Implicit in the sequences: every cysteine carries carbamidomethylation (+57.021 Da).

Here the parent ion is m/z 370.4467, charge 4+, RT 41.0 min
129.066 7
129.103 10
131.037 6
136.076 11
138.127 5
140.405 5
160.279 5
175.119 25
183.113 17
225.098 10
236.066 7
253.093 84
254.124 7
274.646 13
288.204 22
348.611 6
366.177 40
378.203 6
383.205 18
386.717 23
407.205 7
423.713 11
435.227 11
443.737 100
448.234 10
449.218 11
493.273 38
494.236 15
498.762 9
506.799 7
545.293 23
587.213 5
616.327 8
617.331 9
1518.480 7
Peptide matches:
* DHIQVNRAPCLR	99%
Mass error: +0.3 ppm; Matched intensity: 71%; Bonds covered: 10 of 11; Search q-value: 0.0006; Protein match: Large ribosomal subunit protein uL22 (LOC113503318, A0A7E5WJV7); Location: 115-126; Taxon: Trichoplusia ni; Precursor neutral mass: 1477.758 Da; Order not fixed by the main ion series: D1-H2
Ions assigned: y1 at 175.12, a2 at 225.10, b2 at 253.09, y2 at 288.20, b3 at 366.18, y6-NH3(2+) at 378.20, y6(2+) at 386.72, b7-NH3(2+) at 423.71, y7-NH3(2+) at 435.23, y7(2+) at 443.74, y3 at 448.23, y8(2+) at 493.27, b4 at 494.24, y4 at 545.29, y5 at 616.33

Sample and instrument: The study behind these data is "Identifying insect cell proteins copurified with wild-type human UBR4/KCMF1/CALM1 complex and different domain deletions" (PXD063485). The sample derives from Trichoplusia ni. Enzyme: Asp-N. The fragmentation method was HCD, and the measurements were made on Orbitrap Exploris 480.